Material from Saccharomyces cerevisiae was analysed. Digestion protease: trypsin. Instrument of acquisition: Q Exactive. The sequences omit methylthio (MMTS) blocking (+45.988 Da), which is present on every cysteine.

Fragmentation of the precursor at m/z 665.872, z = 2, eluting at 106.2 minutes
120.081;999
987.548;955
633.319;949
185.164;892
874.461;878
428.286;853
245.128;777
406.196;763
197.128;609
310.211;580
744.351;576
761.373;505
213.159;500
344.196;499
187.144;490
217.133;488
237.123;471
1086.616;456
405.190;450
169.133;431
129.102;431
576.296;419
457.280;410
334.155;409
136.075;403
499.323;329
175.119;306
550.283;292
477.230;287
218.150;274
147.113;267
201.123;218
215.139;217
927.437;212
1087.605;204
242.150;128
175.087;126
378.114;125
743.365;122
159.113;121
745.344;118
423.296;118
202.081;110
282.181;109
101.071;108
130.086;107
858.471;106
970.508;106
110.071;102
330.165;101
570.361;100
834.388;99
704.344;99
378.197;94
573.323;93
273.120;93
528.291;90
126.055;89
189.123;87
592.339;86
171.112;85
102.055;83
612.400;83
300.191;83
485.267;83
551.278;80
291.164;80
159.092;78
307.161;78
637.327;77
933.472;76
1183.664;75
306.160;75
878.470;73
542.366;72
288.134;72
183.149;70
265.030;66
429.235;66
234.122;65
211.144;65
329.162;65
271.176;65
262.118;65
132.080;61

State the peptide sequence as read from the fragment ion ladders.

Precursor neutral mass is 1329.729 Da (m/z 665.872, charge state 2+).

Take water plus a proton (19.018) as the start and read the y series from the C-terminus:
y1 147.113: +128.095 = K
y3 291.164: +144.051 = possibly G + S (order not shown)
y4 378.197: +87.033 = S
y6 576.296: +198.099 = possibly P + T (order not shown)
y7 633.319: +57.023 = G
y8 761.373: +128.054 = Q
y9 874.461: +113.088 = L/I
y10 987.548: +113.087 = L/I
y11 1086.616: +99.068 = V
y12 1183.664: +97.048 = P
Last y ion to MH+: 147.07 = F

b-ion ladder, read starting at the N-terminus, from a single proton (1.007):
b2 245.128: +244.121 = possibly F + P, or L/I + M (order not shown)
b3 344.196: +99.068 = V
b4 457.280: +113.084 = L/I
b5 570.361: +113.081 = L/I

The steps fix FPVLLQG[198.099 Da]S[144.051 Da]K, where a mass stands for residues that they leave open. Mass does not tell L from I, so L stands for either.

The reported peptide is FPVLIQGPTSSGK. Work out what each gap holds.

Gap 198.099 -> PT (198.100)
Gap 144.051 -> SG (144.053)
Peptide mass: 1329.729 Da (calculated).

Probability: 0.99
Fragment ions: {"147.113": "y1 +K", "291.164": "y3 +SG", "378.197": "y4 +S", "576.296": "y6 +PT", "633.319": "y7 +G", "761.373": "y8 +Q", "874.461": "y9 +I", "987.548": "y10 +L", "1086.616": "y11 +V", "1183.664": "y12 +P", "592.339": "y12^2+", "245.128": "b2 +FP", "344.196": "b3 +V", "457.280": "b4 +L", "570.361": "b5 +I", "129.102": "y1-18", "130.086": "y1-17", "743.365": "y8-18", "744.351": "y8-17", "970.508": "y10-17", "485.267": "y10-18^2+", "217.133": "a2", "542.366": "a5", "169.133": "internal-PV-28", "185.164": "internal-VL-28", "197.128": "internal-PV", "213.159": "internal-VL", "242.150": "internal-IQ", "310.211": "internal-PVL", "423.296": "internal-PVLI", "101.071": "imm Q", "120.081": "imm F"}